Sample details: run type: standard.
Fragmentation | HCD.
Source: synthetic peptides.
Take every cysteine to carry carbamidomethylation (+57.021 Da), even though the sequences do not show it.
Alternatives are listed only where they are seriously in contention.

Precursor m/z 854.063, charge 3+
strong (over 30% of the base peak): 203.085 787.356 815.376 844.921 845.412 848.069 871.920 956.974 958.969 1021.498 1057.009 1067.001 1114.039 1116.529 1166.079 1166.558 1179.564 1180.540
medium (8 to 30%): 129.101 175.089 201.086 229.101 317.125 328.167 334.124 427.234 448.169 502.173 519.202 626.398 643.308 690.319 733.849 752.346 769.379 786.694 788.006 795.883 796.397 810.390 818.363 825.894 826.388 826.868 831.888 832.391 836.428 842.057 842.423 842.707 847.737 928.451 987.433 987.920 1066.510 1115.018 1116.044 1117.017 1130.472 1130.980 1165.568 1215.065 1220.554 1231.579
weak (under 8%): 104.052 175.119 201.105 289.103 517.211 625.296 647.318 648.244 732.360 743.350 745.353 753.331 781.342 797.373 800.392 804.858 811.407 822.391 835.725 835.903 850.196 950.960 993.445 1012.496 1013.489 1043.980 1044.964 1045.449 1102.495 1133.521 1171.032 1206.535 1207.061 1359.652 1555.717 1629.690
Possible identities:
1. MAMNAEGLLYSSPHFTAECRFK, almost certain, 99%
Mods: only the fixed ones
Cleavages seen: 12 of 21
Measured neutral mass: 2559.167 Da
Order taken from the database: S12-T16, A17-K22
Labelled peaks: 104.052 (imm M), 129.101 (y1-H2O), 175.089 (a2), 203.085 (b2), 317.125 (internal-AMN), 334.124 (b3), 448.169 (b4), 502.173 (b5-NH3), 519.202 (b5), 648.244 (b6), 690.319 (y11++), 733.849 (y12++), 810.390 (y6), 815.376 (y13++), 818.363 (b8), 848.069 (parent-H2O+++), 871.920 (y14++), 928.451 (y15++), 956.974 (y16++), 1012.496 (y17-H2O++), 1021.498 (y17++), 1057.009 (y18++), 1114.039 (y19++), 1171.032 (y20-NH3++), 1179.564 (y20++), 1206.535 (y21-NH3++), 1215.065 (y21++)